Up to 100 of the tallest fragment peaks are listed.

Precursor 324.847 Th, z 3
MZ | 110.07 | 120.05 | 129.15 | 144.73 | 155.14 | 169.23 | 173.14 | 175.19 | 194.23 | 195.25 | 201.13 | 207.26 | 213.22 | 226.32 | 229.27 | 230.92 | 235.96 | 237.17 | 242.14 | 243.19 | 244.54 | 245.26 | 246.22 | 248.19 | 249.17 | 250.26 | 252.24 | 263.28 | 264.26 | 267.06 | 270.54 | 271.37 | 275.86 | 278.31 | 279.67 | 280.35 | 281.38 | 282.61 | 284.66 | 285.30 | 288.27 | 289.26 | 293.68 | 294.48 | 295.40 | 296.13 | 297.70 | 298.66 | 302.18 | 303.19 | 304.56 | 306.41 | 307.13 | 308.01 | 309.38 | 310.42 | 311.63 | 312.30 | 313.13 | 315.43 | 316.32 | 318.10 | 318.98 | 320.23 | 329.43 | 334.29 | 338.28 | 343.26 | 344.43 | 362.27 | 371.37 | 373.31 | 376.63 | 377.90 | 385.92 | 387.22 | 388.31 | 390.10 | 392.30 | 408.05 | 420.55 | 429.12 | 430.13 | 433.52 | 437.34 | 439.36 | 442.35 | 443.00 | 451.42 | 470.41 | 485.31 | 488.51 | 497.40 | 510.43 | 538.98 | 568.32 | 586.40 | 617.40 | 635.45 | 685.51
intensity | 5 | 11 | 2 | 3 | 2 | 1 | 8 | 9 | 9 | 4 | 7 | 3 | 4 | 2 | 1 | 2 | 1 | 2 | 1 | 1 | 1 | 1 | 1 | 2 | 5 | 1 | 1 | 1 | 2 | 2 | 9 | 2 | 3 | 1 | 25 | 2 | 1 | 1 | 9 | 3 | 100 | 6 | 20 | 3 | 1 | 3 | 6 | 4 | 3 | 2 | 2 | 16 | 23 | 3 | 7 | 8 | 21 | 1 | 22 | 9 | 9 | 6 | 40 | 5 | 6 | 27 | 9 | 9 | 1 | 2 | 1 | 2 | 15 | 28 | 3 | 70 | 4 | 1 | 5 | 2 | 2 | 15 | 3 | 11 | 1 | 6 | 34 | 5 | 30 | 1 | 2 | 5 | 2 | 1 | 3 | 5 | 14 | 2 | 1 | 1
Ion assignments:
175.19: y1 +R
288.27: y2 +L
387.22: y3 +V
194.23: y3^2
488.51: y4 +T
451.42: y7^2 +EHF
201.13: b2 +AE
338.28: b3 +H
586.40: b5 +FT
293.68: b5^2
343.26: b6^2 +V
377.90: y6-H2O^2
442.35: y7-H2O^2
284.66: b5-H2O^2
334.29: b6-H2O^2
173.14: a2
110.07: immonium H
120.05: immonium F
388.31: y3 M+1
Sequence: AEHFTVLR
Reliability: 0.99
PTMs: none | Elemental formula: C44H69N13O12 | Intensity explained: 51% | Measured neutral mass: 971.519 Da | Order taken from the database: none

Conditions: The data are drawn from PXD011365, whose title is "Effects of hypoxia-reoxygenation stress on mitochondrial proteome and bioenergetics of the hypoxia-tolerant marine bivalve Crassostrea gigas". Derived from Magallana gigas. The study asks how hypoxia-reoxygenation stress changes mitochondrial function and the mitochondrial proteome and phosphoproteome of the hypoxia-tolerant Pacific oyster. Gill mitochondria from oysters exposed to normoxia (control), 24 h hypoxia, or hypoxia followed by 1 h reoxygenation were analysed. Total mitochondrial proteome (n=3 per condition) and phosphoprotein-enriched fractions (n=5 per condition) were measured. Recorded for this sample: material: gill mitochondria. Protein cleavage by trypsin. Fragmented using CID. Low-resolution MS/MS; allow 0.5 m/z on fragment masses.